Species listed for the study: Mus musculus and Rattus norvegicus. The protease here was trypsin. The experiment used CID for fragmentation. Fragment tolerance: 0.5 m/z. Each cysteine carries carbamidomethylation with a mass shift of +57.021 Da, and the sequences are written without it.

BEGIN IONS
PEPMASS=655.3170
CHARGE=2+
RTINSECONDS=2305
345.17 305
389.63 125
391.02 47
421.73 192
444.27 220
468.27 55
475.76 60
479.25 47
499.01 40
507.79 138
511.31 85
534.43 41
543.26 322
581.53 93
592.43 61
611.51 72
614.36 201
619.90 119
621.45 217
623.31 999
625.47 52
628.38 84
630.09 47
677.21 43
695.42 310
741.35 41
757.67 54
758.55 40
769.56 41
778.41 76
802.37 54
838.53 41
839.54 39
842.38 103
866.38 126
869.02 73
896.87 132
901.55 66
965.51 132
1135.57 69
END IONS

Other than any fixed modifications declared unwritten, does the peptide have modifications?
Yes. On the peptide: cyclisation to pyroglutamate on the N-terminus and oxidation on M6.

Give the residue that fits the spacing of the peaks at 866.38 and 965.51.
The spacing comes out at 99.13. That corresponds to valine (V), residue mass 99.07.

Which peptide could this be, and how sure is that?
1. (pyro)-QIAGDM(ox)GGHVGIR 99%

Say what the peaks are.
345.17 = y3, 421.73 = y8²⁺, 444.27 = y4, 468.27 = b5, 479.25 = y9²⁺, 507.79 = y10²⁺, 543.26 = y11²⁺, 581.53 = y5, 621.45 = y6-NH3, 695.42 = y7, 842.38 = y8, 866.38 = b9, 965.51 = b10, 1135.57 = b12

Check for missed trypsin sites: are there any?
Missed sites: 0.

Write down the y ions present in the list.
y3, y4, y5, y7, y8, y9, y10 and y11.